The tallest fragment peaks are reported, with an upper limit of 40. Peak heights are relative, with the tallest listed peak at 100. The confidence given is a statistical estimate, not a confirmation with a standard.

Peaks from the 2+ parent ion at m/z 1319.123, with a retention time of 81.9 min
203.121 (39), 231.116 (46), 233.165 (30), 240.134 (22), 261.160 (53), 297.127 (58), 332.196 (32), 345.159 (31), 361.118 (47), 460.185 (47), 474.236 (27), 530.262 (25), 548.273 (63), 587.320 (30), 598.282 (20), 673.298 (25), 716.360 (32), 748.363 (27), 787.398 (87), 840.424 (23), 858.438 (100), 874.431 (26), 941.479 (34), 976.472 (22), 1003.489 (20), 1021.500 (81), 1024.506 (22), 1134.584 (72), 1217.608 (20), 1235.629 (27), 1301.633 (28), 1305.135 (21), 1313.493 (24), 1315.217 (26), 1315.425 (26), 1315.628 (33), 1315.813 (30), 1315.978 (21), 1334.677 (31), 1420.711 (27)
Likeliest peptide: FLATDPAAAYITGQTFNVDGGMVMF - highly likely
Elemental formula: C120H177N27O36S2 | Theoretical neutral mass: 2636.2291 Da | Matched intensity: 67% | Bonds covered: 11 of 24 | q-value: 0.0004 | Protein match: 3-oxoacyl-[acyl-carrier-protein] reductase (fabG, P73574) | Organism: Synechocystis sp. | Measured neutral mass: 2636.231 Da
Assigned peaks: 297.127 y2, 261.160 b2, 332.196 b3, 548.273 b5, 716.360 b7, 787.398 b8, 858.438 b9, 1021.500 b10, 1134.584 b11, 1235.629 b12, 1420.711 b14, 530.262 b5-H2O, 840.424 b9-H2O, 1003.489 b10-H2O, 233.165 a2, 203.121 int. MV-CO, 231.116 int. MV, 240.134 int. PAA, 345.159 int. GGMV, 361.118 int. DGGM, 474.236 int. PAAAY, 587.320 int. PAAAYI

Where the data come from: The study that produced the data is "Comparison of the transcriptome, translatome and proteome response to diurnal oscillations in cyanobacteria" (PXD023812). Species of origin: Synechocystis sp. PCC 6803 substr. GT-I. Sample details: strain: PCC 6803 substrain GT-I; material: cells; medium: BG-11; setting: turbidostat photobioreactor, artificial day-night light regime, 7% CO2. The digest was prepared with trypsin. Setup: Q Exactive HF, HCD.